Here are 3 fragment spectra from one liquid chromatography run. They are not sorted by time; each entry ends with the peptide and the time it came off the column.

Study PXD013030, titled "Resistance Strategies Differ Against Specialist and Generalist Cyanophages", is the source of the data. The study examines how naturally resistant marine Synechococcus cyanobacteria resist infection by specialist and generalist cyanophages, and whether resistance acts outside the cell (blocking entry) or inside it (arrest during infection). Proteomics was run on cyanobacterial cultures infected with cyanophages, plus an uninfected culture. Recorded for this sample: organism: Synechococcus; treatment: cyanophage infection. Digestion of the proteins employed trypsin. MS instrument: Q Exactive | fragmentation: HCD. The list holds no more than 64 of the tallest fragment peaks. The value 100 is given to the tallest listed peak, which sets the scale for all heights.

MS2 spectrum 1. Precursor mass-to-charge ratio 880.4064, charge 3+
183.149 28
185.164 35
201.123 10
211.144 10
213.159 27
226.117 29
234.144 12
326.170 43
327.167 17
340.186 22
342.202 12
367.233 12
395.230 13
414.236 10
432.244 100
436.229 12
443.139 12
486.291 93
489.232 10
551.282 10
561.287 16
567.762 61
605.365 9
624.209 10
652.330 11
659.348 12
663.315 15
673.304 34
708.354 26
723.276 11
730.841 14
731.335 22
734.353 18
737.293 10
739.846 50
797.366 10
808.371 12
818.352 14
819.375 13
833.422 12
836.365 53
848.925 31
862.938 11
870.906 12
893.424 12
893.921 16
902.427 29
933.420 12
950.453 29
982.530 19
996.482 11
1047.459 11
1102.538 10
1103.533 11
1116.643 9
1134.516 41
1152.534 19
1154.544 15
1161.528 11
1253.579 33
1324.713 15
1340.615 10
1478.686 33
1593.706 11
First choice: IVEESDYPIDPQTW[+15.9949]NQFEPTSK (fairly high)
Ions assigned:
183.149 28 int. PI-CO
185.164 35 a2
201.123 10 ?
211.144 10 int. PI
213.159 27 b2
226.117 29 int. PQ
234.144 12 y2
326.170 43 int. PID
327.167 17 int. PQT
340.186 22 ?
342.202 12 b3
367.233 12 ?
395.230 13 ?
414.236 10 y4-H2O
432.244 100 y4
436.229 12 ?
443.139 12 ?
486.291 93 ?
489.232 10 int. DYPI
551.282 10 int. PIDPQ
561.287 16 y5
567.762 61 y9-H2O++
605.365 9 ?
624.209 10 ?
652.330 11 int. PIDPQT
659.348 12 ?
663.315 15 ?
673.304 34 b6
708.354 26 y6
723.276 11 ?
730.841 14 y12-H2O++
731.335 22 y12-NH3++
734.353 18 ?
737.293 10 ?
739.846 50 y12++
797.366 10 y13++
808.371 12 a7
818.352 14 b7-H2O
819.375 13 ?
833.422 12 ?
836.365 53 b7
848.925 31 ?
862.938 11 ?
870.906 12 ?
893.424 12 y15-H2O++
893.921 16 y15-NH3++
902.427 29 y15++
933.420 12 b8
950.453 29 y8
982.530 19 ?
996.482 11 ?
1047.459 11 ?
1102.538 10 ?
1103.533 11 ?
1116.643 9 ?
1134.516 41 y9-H2O
1152.534 19 y9
1154.544 15 ?
1161.528 11 b10
1253.579 33 y10
1324.713 15 ?
1340.615 10 ?
1478.686 33 y12
1593.706 11 y13
Eluted at 167.6 min

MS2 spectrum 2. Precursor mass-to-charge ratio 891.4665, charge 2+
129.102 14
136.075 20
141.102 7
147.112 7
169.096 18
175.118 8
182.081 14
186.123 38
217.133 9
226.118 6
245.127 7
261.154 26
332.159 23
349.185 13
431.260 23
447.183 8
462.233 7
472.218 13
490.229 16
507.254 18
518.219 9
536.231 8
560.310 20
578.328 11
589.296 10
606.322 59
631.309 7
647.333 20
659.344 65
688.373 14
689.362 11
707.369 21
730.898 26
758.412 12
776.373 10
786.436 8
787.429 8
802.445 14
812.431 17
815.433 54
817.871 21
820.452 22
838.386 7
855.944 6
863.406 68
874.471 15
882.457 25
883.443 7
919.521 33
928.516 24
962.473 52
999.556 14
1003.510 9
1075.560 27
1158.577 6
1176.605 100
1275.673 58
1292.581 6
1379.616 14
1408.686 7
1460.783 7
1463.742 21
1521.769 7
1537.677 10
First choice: ASYK[+57.0215]VTLVSESEGLNK (fairly high)
Ions assigned:
129.102 14 y1-H2O
136.075 20 imm. Y
141.102 7 ?
147.112 7 y1
169.096 18 ?
175.118 8 ?
182.081 14 ?
186.123 38 ?
217.133 9 ?
226.118 6 ?
245.127 7 ?
261.154 26 y2
332.159 23 ?
349.185 13 int. YK[+57.0215]
431.260 23 y4
447.183 8 ?
462.233 7 ?
472.218 13 ?
490.229 16 b4-NH3
507.254 18 b4
518.219 9 ?
536.231 8 ?
560.310 20 ?
578.328 11 a5
589.296 10 b5-NH3
606.322 59 b5
631.309 7 ?
647.333 20 y6
659.344 65 ?
688.373 14 ?
689.362 11 b6-H2O
707.369 21 b6
730.898 26 y13++
758.412 12 ?
776.373 10 y7
786.436 8 ?
787.429 8 ?
802.445 14 b7-H2O
812.431 17 y14++
815.433 54 ?
817.871 21 ?
820.452 22 b7
838.386 7 ?
855.944 6 y15++
863.406 68 y8
874.471 15 ?
882.457 25 p-H2O++
883.443 7 ?
919.521 33 b8
928.516 24 ?
962.473 52 y9
999.556 14 ?
1003.510 9 ?
1075.560 27 y10
1158.577 6 ?
1176.605 100 y11
1275.673 58 y12
1292.581 6 ?
1379.616 14 ?
1408.686 7 b13
1460.783 7 y13
1463.742 21 ?
1521.769 7 b14
1537.677 10 ?
Eluted at 131.5 min

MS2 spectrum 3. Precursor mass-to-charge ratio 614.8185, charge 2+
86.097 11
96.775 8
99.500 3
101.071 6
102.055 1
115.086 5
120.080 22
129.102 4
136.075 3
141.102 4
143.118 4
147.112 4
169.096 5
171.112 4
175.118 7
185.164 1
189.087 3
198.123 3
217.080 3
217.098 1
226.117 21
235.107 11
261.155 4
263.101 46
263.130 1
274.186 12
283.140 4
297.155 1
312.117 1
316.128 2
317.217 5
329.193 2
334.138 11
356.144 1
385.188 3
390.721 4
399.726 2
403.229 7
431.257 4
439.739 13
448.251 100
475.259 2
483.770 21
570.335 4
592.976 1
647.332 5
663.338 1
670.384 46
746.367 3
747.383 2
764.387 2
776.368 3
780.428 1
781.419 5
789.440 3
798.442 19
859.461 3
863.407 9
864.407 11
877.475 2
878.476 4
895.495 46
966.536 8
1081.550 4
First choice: FDAPQGPIEVR (high)
Ions assigned:
86.097 11 imm. L/I
96.775 8 ?
99.500 3 ?
101.071 6 imm. Q
102.055 1 imm. E
115.086 5 ?
120.080 22 imm. F
129.102 4 ?
136.075 3 ?
141.102 4 int. AP-CO
143.118 4 ?
147.112 4 ?
169.096 5 int. AP
171.112 4 ?
175.118 7 y1
185.164 1 ?
189.087 3 ?
198.123 3 int. PQ-CO
217.080 3 ?
217.098 1 ?
226.117 21 int. PQ
235.107 11 a2
261.155 4 ?
263.101 46 b2
263.130 1 ?
274.186 12 y2
283.140 4 int. PQG
297.155 1 int. APQ
312.117 1 ?
316.128 2 b3-H2O
317.217 5 ?
329.193 2 ?
334.138 11 b3
356.144 1 ?
385.188 3 ?
390.721 4 y7-H2O++
399.726 2 y7++
403.229 7 y3
431.257 4 ?
439.739 13 y8-NH3++
448.251 100 y8++
475.259 2 y9-NH3++
483.770 21 y9++
570.335 4 ?
592.976 1 ?
647.332 5 ?
663.338 1 ?
670.384 46 y6
746.367 3 ?
747.383 2 ?
764.387 2 ?
776.368 3 ?
780.428 1 y7-H2O
781.419 5 y7-NH3
789.440 3 ?
798.442 19 y7
859.461 3 ?
863.407 9 ?
864.407 11 ?
877.475 2 ?
878.476 4 y8-NH3
895.495 46 y8
966.536 8 y9
1081.550 4 y10
Eluted at 135.8 min